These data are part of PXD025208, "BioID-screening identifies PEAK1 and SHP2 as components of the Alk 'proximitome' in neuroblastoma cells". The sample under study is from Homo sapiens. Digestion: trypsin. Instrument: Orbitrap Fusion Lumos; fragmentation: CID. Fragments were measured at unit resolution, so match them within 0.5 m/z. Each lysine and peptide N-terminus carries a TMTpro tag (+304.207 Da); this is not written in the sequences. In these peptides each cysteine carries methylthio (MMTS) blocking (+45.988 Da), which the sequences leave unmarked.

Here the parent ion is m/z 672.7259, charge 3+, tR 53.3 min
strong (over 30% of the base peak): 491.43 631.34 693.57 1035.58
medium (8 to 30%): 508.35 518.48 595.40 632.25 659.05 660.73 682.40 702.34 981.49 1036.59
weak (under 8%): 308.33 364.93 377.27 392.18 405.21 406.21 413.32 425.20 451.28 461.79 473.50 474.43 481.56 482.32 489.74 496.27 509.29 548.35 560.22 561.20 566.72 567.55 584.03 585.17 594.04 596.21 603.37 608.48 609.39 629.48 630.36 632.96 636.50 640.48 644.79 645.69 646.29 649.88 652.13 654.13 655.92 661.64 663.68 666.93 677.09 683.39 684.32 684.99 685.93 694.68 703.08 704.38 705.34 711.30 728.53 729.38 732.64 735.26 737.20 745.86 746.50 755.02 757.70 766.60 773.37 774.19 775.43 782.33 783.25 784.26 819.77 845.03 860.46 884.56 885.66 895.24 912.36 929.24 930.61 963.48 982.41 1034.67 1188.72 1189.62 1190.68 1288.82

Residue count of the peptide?
15 residues long.

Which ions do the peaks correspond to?
693.57 y11 2+ | 631.34 b4 | 491.43 y7 2+ | 1035.58 b8 | 682.40 y4 | 659.05 b11-H2O 2+ | 981.49 y7 | 508.35 y2 | 518.48 b8 2+ | 1036.59 b8 isotope | 595.40 y3 | 632.25 b4 isotope | 702.34 b12-H2O 2+ | 755.02 b13 2+ | 728.53 b5 | 451.28 y1 | 982.41 y7 isotope | 683.39 y4 isotope | 644.79 y10 2+ | 603.37 a4 | 1288.82 y10 | 596.21 y3 isotope | 729.38 b5 isotope

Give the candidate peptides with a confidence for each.
SPAAPPPLPTTSSGK, confident, 99%

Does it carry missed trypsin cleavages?
There are none.